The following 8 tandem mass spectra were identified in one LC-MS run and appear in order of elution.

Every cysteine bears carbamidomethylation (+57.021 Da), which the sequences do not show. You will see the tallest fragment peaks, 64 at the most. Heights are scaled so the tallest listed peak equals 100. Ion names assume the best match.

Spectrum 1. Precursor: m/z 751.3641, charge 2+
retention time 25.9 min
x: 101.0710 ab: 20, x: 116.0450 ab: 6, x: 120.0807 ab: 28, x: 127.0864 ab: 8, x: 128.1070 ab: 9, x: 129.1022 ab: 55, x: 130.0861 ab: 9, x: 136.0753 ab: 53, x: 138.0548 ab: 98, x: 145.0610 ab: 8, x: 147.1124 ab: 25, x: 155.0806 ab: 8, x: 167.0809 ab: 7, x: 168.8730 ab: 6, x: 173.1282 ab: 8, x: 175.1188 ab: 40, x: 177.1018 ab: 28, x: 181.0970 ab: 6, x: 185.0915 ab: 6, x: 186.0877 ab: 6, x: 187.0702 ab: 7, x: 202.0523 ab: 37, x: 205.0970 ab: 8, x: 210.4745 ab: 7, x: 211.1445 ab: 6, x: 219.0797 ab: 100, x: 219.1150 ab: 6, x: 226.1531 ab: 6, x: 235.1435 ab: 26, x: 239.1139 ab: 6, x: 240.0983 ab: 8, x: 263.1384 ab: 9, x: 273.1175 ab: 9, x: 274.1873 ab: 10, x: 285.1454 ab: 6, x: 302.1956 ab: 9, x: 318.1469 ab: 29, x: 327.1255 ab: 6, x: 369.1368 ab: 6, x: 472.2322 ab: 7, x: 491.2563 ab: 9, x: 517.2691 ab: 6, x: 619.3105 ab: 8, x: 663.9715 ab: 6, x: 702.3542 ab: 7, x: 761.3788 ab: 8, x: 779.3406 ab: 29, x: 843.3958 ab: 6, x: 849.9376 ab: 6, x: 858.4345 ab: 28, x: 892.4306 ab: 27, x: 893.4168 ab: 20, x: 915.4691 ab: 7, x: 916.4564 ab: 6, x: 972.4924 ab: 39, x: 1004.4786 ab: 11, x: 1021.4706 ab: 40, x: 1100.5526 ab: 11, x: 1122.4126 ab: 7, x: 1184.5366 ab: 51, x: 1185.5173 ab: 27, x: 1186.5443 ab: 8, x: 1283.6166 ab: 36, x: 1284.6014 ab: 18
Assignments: 175.1188 = y(1) +R, 274.1873 = y(2) +V, 517.2691 = y(5) +GGE, 858.4345 = y(8) +PPF, 915.4691 = y(9) +G, 972.4924 = y(10) +G, 1100.5526 = y(11) +Q, 145.0610 = b(2) +SG, 273.1175 = b(3) +Q, 101.0710 = imm. Q, 120.0807 = imm. F
Proposed peptide: SGQQQGGPPFGGEVR at M+1 [very high]

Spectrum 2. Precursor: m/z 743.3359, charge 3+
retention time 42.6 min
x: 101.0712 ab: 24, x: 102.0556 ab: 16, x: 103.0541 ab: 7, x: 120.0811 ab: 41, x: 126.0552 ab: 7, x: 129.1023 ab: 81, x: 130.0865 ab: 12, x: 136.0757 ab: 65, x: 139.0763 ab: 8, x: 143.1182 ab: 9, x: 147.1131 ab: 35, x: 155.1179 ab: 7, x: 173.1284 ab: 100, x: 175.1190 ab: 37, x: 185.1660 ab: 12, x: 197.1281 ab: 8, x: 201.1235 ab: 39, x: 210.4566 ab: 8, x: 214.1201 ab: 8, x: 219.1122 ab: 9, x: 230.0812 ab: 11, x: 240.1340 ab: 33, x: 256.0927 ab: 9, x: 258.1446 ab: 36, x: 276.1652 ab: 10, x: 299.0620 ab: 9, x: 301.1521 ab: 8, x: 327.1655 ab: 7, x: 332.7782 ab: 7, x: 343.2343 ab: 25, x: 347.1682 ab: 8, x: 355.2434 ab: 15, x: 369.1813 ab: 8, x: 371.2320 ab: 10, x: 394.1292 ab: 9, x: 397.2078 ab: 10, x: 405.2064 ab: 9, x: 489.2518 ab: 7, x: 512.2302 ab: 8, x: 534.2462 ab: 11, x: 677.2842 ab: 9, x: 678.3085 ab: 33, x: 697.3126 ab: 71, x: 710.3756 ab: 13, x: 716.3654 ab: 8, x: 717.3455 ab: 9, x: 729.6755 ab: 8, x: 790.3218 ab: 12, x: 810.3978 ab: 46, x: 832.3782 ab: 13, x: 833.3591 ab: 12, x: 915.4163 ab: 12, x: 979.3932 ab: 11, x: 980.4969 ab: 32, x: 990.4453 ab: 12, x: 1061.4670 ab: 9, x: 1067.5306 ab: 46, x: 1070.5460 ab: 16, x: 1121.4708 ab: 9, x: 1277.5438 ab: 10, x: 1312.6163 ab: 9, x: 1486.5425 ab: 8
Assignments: 147.1131 = y(1) +K, 397.2078 = y(3) +YS, 512.2302 = y(4) +D, 790.3218 = y(6) +DY, 990.4453 = y(8) +TV, 1061.4670 = y(9) +A, 201.1235 = b(2) +TV, 258.1446 = b(3) +G, 979.3932 = b(11), 129.1023 = y(1)-H2O, 130.0865 = y(1)-NH3, 240.1340 = b(3)-H2O, 327.1655 = b(4)-H2O, 833.3591 = b(10)-H2O, 173.1284 = a(2), 301.1521 = int(VGSG), 101.0712 = imm. Q, 136.0757 = imm. Y
Proposed peptide: TVGSGGGYGDQSVATVDYDYSK at M+2 [high]

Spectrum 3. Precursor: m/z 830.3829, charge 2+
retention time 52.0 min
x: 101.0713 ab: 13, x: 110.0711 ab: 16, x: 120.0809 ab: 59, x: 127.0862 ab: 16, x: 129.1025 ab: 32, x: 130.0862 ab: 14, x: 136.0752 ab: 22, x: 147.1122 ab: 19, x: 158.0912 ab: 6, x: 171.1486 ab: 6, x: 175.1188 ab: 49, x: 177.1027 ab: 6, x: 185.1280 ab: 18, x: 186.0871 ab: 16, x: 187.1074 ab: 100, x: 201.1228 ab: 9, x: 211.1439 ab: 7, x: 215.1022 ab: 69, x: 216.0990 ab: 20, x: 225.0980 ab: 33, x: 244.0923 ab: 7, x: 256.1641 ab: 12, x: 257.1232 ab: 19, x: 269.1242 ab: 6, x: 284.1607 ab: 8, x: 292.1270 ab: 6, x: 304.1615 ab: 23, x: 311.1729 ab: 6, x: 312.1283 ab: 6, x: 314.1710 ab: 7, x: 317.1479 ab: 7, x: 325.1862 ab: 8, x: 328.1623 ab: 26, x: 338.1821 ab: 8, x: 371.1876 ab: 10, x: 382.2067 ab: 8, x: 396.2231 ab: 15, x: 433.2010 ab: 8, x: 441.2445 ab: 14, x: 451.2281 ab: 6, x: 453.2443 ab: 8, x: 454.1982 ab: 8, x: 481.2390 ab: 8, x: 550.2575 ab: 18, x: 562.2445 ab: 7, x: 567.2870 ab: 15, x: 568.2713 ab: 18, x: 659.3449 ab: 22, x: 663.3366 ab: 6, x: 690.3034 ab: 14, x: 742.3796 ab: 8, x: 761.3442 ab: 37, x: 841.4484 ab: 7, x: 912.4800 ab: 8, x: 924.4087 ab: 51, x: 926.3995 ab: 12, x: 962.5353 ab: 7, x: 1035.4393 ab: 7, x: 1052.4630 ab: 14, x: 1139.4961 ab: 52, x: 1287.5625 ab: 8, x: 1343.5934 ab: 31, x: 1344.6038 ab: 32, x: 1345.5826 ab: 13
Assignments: 175.1188 = y(1) +R, 304.1615 = y(2) +E, 433.2010 = y(3) +E, 562.2445 = y(4) +E, 690.3034 = y(5) +Q, 761.3442 = y(6) +A, 924.4087 = y(7) +Y, 1052.4630 = y(8) +Q, 1139.4961 = y(9) +S, 1343.5934 = y(11) +GF, 215.1022 = b(2) +DV, 314.1710 = b(3) +V, 371.1876 = b(4) +G, 158.0912 = y(1)-NH3, 454.1982 = y(7)-NH3++, 1035.4393 = y(8)-NH3, 187.1074 = a(2), 216.0990 = int(SQ), 256.1641 = int(VVG), 292.1270 = int(QY), 101.0713 = imm. Q, 120.0809 = imm. F, 136.0752 = imm. Y, 1344.6038 = y(11) isotope
Proposed peptide: DVVGFSQYAQEEER at M+3 [very high]

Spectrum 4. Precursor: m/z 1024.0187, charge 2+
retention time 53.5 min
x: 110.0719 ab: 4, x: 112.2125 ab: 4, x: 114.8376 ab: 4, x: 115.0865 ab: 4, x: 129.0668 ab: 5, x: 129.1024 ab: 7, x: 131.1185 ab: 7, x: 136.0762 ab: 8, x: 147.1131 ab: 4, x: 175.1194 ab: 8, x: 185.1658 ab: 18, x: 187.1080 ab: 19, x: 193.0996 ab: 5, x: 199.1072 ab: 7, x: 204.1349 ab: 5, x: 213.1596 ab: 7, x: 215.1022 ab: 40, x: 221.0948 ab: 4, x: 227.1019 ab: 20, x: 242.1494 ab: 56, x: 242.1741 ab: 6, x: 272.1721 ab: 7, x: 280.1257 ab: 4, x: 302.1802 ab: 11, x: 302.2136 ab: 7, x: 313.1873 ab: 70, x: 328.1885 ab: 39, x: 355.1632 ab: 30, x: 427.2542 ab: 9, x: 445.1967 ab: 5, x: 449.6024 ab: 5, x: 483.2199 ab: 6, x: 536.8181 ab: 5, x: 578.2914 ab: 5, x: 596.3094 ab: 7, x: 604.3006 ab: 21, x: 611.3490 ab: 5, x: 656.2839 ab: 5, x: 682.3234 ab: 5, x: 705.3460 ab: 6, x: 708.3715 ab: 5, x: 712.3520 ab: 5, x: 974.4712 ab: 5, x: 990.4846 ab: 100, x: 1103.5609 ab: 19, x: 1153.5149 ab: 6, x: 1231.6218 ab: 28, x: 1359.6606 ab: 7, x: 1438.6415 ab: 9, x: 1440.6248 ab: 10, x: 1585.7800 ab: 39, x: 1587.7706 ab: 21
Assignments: 175.1194 = y(1) +R, 604.3006 = y(6), 705.3460 = y(7) +T, 990.4846 = y(10) +PST, 1103.5609 = y(11) +L, 1231.6218 = y(13) +GA, 1359.6606 = y(14) +Q, 1585.7800 = y(16) +PE, 242.1494 = b(2) +LQ, 313.1873 = b(3) +A, 129.0668 = int(GA), 199.1072 = int(TP), 227.1019 = int(PE), 483.2199 = int(PEQGA)
Proposed peptide: LQAFPEQGALPSTTPSSASR at M+2 [very high]

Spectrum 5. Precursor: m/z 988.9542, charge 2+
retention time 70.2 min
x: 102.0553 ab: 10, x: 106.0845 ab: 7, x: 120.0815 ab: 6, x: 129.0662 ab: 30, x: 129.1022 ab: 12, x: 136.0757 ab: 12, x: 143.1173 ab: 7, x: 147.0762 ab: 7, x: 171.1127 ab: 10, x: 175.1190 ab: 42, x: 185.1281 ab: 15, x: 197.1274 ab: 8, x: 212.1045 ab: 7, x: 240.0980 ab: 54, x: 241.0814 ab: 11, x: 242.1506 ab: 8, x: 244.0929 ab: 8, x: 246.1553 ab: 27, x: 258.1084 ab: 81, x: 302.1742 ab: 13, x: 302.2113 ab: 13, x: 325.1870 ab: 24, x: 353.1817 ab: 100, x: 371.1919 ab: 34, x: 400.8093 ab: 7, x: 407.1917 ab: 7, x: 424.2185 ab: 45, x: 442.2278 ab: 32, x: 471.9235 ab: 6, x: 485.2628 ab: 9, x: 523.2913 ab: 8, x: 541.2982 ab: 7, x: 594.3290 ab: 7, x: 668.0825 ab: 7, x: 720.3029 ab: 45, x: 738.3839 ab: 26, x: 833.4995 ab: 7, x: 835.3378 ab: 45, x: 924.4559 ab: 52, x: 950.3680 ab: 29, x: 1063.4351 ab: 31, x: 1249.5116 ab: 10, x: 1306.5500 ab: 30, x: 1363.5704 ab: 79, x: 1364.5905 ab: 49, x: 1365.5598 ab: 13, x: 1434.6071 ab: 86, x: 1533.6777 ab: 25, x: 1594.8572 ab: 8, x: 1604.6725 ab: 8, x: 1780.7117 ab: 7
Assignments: 175.1190 = y(1) +R, 246.1553 = y(2) +A, 720.3029 = y(6), 835.3378 = y(7) +D, 950.3680 = y(8) +D, 1306.5500 = y(11) +GWL, 1363.5704 = y(12) +G, 1434.6071 = y(13) +A, 1533.6777 = y(14) +V, 258.1084 = b(2) +EQ, 371.1919 = b(3) +L, 442.2278 = b(4) +A, 541.2982 = b(5) +V, 240.0980 = b(2)-H2O, 241.0814 = b(2)-NH3, 353.1817 = b(3)-H2O, 424.2185 = b(4)-H2O, 523.2913 = b(5)-H2O, 594.3290 = b(6)-H2O, 102.0553 = a(1), 129.0662 = int(AG), 143.1173 = int(AV-CO), 171.1127 = int(AV), 185.1281 = int(LA), 242.1506 = int(QL)
Proposed peptide: EQLAVAGGWLDDNACEAR at M+2 [very high]

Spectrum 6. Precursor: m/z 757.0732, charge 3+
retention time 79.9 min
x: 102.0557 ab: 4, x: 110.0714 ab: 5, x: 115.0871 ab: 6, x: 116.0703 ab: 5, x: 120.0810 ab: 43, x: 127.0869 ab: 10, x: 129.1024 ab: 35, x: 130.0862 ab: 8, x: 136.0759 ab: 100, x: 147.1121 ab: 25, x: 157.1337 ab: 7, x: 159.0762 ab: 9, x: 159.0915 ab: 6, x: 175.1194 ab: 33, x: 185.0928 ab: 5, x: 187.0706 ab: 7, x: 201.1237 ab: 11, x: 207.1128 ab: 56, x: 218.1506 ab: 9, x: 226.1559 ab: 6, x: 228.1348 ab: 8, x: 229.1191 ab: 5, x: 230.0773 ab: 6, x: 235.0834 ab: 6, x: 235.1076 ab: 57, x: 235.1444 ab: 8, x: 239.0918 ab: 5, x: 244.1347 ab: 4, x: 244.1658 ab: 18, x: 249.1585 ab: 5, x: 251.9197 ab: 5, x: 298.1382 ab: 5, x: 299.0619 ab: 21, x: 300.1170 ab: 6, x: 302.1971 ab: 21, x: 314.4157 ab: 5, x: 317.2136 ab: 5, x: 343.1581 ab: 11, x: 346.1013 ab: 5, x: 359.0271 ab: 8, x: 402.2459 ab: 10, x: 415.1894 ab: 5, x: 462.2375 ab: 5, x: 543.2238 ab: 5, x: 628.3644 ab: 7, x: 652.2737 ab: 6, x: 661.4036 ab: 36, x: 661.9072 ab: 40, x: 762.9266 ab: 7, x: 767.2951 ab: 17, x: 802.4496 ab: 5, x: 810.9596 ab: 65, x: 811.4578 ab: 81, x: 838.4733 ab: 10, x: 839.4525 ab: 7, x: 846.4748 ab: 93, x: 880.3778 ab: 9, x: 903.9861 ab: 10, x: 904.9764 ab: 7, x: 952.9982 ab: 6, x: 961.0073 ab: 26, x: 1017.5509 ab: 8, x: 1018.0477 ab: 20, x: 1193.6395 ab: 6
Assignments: 175.1194 = y(1) +R, 402.2459 = y(4) +AVG, 838.4733 = y(8), 661.4036 = y(12)++, 810.9596 = y(15)++ +PSD, 846.4748 = y(16)++ +A, 903.9861 = y(17)++ +D, 961.0073 = y(18)++ +N, 1017.5509 = y(19)++ +L, 235.1076 = b(2) +YA, 462.2375 = b(4) +LN, 802.4496 = y(15)-NH3++, 207.1128 = a(2), 159.0762 = int(DA-CO), 185.0928 = int(PS), 187.0706 = int(DA), 201.1237 = int(DL-CO), 228.1348 = int(LN), 229.1191 = int(DL), 230.0773 = int(ND), 298.1382 = int(PEA), 300.1170 = int(PSD), 343.1581 = int(LND), 102.0557 = imm. E, 136.0759 = imm. Y, 661.9072 = y(12)++ isotope, 811.4578 = y(15)++ isotope, 1018.0477 = y(19)++ isotope
Proposed peptide: YALNDAPSDLLTRPLPEAVGR at M+1 [high]

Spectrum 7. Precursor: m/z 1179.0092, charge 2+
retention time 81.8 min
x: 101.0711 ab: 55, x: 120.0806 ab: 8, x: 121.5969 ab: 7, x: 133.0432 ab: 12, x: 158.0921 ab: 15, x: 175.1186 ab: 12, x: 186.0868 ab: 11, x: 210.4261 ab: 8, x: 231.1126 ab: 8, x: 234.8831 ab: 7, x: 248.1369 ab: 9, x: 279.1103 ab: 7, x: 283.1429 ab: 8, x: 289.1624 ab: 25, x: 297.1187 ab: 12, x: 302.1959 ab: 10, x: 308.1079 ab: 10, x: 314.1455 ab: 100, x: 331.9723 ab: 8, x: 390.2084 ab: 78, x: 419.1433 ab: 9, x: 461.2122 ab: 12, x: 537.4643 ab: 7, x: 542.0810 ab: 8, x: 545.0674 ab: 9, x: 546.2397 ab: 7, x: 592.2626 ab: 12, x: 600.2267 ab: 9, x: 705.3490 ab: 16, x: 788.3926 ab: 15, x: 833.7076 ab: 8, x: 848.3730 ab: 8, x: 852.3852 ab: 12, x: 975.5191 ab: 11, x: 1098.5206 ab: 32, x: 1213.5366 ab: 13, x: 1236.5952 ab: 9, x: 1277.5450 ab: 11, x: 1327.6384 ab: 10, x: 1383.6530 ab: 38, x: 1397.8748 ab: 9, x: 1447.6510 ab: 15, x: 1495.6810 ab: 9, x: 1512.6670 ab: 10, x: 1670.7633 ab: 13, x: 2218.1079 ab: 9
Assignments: 175.1186 = y(1) +R, 289.1624 = y(3) +GG, 390.2084 = y(4) +T, 592.2626 = y(6) +SD, 705.3490 = y(7) +L, 852.3852 = y(8) +M(ox), 1277.5450 = y(11) +DFY, 1447.6510 = y(13) +GL, 186.0868 = b(2) +NA, 314.1455 = b(3) +Q, 461.2122 = b(4) +F, 788.3926 = y(8)-CH4SO, 1098.5206 = y(10)-CH4SO, 1383.6530 = y(13)-CH4SO, 1670.7633 = y(16)-CH4SO, 297.1187 = b(3)-NH3, 158.0921 = a(2), 308.1079 = int(FC), 101.0711 = imm. Q, 120.0806 = imm. F, 133.0432 = imm. C(cam)
Proposed peptide: NAQFCSAEGLDFYM(ox)LSDTGGR at M+2 [very high]

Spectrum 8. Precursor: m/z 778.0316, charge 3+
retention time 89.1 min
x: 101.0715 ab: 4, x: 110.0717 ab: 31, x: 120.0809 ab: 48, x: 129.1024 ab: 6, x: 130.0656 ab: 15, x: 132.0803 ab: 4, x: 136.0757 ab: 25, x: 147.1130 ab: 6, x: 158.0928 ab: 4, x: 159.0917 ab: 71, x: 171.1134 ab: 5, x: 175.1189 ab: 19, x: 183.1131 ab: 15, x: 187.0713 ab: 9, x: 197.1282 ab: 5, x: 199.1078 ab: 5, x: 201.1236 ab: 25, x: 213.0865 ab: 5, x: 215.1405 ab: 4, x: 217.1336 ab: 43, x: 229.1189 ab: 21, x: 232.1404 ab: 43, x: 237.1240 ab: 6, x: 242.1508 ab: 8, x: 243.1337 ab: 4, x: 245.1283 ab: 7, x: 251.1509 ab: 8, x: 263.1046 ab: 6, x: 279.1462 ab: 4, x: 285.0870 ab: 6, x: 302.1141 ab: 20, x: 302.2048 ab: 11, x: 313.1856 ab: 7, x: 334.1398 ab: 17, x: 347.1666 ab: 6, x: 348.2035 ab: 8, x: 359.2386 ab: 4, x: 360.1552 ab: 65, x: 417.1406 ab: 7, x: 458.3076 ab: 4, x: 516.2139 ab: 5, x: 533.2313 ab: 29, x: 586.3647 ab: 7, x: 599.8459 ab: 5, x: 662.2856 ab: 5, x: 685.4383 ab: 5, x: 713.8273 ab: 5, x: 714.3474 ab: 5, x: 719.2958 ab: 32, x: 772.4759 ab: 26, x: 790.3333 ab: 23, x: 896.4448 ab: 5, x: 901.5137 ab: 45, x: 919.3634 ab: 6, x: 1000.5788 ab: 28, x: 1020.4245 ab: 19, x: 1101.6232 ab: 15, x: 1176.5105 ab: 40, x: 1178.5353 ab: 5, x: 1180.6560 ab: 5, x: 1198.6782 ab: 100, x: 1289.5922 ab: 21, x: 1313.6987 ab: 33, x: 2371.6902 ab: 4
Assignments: 175.1189 = y(1) +R, 232.1404 = y(2) +G, 347.1666 = y(3) +D, 533.2313 = y(5) +GE, 719.2958 = y(7) +GE, 360.1552 = y(7)++, 919.3634 = y(9) +EA, 1020.4245 = y(10) +T, 1176.5105 = y(12) +GV, 1289.5922 = y(13) +L, 713.8273 = y(14)++ +H, 229.1189 = b(2) +LD, 790.3333 = b(6), 158.0928 = y(1)-NH3, 516.2139 = y(5)-NH3, 201.1236 = a(2), 171.1134 = int(LG), 187.0713 = int(GE), 251.1509 = int(LH), 302.1141 = int(DW), 348.2035 = int(PLH), 417.1406 = int(DWD), 110.0717 = imm. H, 136.0757 = imm. Y, 159.0917 = imm. W
Proposed peptide: LDWDYPLHLGVTEAGEGEDGR at M+3 [very high]

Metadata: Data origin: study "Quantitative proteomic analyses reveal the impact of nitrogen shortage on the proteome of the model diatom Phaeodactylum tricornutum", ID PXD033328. Sample from Phaeodactylum tricornutum. The sample: strain: Pt1 CCMP2561; material: cells; time: 7 days. The digest was prepared with trypsin. The fragmentation method was HCD, and the measurements were made on Q Exactive HF.